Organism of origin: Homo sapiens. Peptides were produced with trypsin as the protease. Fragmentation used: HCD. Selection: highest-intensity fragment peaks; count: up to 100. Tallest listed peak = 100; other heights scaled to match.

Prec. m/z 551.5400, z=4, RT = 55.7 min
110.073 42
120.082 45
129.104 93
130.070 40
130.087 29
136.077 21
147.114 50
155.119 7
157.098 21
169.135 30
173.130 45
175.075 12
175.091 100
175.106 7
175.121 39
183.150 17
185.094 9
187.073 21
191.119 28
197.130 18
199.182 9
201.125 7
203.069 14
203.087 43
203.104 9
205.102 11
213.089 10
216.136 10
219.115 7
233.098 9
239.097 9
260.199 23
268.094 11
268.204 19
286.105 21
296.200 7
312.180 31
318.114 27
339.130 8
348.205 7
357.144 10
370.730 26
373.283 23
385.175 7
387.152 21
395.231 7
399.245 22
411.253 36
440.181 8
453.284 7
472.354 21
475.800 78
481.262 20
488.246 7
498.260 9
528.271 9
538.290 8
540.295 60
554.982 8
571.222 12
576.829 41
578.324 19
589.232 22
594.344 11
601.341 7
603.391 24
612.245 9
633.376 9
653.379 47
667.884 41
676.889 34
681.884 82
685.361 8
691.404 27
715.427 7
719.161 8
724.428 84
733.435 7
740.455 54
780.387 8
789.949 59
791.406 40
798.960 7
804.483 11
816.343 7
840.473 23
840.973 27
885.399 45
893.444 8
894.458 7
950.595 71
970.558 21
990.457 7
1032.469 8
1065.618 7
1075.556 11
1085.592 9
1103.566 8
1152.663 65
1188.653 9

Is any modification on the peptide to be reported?
No, there is none to report.

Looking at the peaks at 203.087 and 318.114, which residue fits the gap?
Subtraction gives 115.027, which matches the residue mass of aspartate (D) (115.027).

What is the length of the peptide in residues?
The peptide has 20 residues.

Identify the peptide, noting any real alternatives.
MADSTTMLSISDPIHMVLIK
Probability correct: 99%
Could also be: -

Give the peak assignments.
110.073 = imm H, 129.104 = y1-H2O, 130.087 = y1-NH3, 147.114 = y1, 173.130 = internal LS-CO, 175.091 = a2, 185.094 = internal DP-CO, 187.073 = internal AD, 201.125 = internal LS, 203.069 = internal DS, 203.087 = b2, 203.104 = internal TT, 205.102 = internal TM-CO, 213.089 = internal DP, 233.098 = internal TM, 260.199 = y2, 318.114 = b3, 348.205 = internal PIH, 370.730 = y6++, 373.283 = y3, 472.354 = y4, 475.800 = y8++, 481.262 = internal IHMV, 576.829 = y10++, 589.232 = b6-H2O, 603.391 = y5, 633.376 = y11++, 667.884 = y12-H2O++, 676.889 = y12++, 691.404 = internal PIHMVL, 724.428 = y13-H2O++, 733.435 = y13++, 740.455 = y6, 789.949 = y14-H2O++, 798.960 = y14++, 840.473 = y15-H2O++, 840.973 = y15-NH3++, 950.595 = y8, 1065.618 = y9, 1152.663 = y10

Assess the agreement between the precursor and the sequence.
With a calculated m/z of 551.5347, the error comes to +9.5 ppm.

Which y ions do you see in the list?
y1, y2, y3, y4, y5, y6, y8, y9, y10, y11, y12, y13 and y14.

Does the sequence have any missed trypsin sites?
Zero missed sites.

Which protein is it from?
Centrosomal protein of 76 kDa (CEP76, Q8TAP6), residues 179 to 198.